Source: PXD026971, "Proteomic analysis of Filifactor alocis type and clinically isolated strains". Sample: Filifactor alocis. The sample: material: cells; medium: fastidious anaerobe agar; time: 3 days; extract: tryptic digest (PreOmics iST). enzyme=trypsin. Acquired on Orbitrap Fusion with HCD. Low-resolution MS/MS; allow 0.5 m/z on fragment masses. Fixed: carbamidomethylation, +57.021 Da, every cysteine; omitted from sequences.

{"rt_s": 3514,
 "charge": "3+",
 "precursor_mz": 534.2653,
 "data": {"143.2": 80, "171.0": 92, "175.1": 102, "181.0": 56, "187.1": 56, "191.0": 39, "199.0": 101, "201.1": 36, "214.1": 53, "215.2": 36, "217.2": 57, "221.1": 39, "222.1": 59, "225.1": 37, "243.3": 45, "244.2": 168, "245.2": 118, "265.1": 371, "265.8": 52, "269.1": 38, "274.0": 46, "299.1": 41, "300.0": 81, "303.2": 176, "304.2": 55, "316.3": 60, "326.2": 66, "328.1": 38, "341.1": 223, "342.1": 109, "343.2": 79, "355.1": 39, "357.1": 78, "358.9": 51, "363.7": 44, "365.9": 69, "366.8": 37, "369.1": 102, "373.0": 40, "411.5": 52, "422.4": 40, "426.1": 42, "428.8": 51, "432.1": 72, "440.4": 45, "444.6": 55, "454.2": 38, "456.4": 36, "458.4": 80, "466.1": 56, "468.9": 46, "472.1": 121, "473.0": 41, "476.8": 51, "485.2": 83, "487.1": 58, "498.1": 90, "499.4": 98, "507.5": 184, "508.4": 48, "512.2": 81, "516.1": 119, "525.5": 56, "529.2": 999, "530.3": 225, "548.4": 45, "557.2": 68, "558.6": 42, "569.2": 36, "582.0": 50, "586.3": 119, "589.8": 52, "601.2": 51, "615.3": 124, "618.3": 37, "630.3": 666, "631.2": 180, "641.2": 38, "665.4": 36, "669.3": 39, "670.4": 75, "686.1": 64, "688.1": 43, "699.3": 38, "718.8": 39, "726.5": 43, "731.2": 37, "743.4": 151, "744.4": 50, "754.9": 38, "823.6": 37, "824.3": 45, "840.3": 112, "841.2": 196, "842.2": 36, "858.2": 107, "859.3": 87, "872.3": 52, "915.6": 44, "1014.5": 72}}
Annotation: 175.1 y(1) | 303.2 y(2) | 529.2 y(4) | 265.1 y(4)++ | 630.3 y(5) | 743.4 y(6) | 872.3 y(7) | 217.2 b(2) | 516.1 b(5) | 615.3 b(6) | 858.2 b(8) | 512.2 y(4)-NH3 | 199.0 b(2)-H2O | 369.1 b(4)-H2O | 498.1 b(5)-H2O | 530.3 y(4) iso1 | 631.2 y(5) iso1 | 744.4 y(6) iso1
Proposed peptide: ESGIEVNELTPEQR 0.99
Formula: C66H109N19O27 | Monoisotopic mass: 1599.7740 Da | Precursor mass error: +0.0 ppm | Backbone bonds with an ion: 9 of 13 | Protein match: TRAP transporter solute receptor, DctP family (HMPREF0389_00949, D6GQH4) | Organism: Filifactor alocis